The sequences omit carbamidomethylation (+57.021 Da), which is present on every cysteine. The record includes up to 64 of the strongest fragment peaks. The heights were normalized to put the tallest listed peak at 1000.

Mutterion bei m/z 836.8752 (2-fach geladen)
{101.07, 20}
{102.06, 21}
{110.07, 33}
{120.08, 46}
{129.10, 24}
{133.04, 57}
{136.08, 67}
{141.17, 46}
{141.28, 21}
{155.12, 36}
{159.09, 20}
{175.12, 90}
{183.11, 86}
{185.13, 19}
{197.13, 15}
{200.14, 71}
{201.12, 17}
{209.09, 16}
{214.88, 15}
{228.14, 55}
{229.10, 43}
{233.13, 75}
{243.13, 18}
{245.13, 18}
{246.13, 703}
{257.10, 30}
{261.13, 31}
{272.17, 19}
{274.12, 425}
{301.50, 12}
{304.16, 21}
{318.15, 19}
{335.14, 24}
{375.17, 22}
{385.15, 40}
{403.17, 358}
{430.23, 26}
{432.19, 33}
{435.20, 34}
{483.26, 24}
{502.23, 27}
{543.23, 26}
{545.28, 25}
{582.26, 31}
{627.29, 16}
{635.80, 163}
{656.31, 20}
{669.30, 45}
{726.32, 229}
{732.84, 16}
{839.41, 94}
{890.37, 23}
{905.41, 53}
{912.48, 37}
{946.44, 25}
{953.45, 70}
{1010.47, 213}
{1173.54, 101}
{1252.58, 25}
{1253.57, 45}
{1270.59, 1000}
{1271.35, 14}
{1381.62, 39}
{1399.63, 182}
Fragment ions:
175.12: y1 +R
304.16: y2 +E
435.20: y3 +M
669.30: y5 +SF
726.32: y6 +G
839.41: y7 +L
953.45: y8 +N
1010.47: y9 +G
1173.54: y10 +Y
1270.59: y11 +P
635.80: y11^2
1399.63: y12 +E
274.12: b2 +CL
403.17: b3 +E
1252.58: y11-H2O
1253.57: y11-NH3
627.29: y11-NH3^2
1381.62: y12-H2O
385.15: b3-H2O
133.04: a1
246.13: a2
375.17: a3
200.14: NL-CO internal
228.14: NL internal
233.13: PY-CO internal
243.13: LE internal
261.13: PY internal
318.15: PYG internal
335.14: YGN internal
432.19: PYGN internal
545.28: PYGNL internal
102.06: imm E
120.08: imm F
136.08: imm Y
Interpretation: CLEPYGNLGSFMER - secure
Monoisotopic mass: 1671.7385 Da | Bond coverage: 11 of 13 | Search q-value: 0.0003 | Protein: glutathione transferase (LOC107050492, A0A8V1AI83) | Position in protein: 231-244 | Organism: Gallus gallus | Observed mass: 1671.736 Da | Order not shown by the fragments: C1-L2, S10-F11

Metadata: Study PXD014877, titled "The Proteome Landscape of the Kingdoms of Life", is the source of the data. Proteolytic enzyme: trypsin. The instrument was Q Exactive, and the fragmentation method was HCD.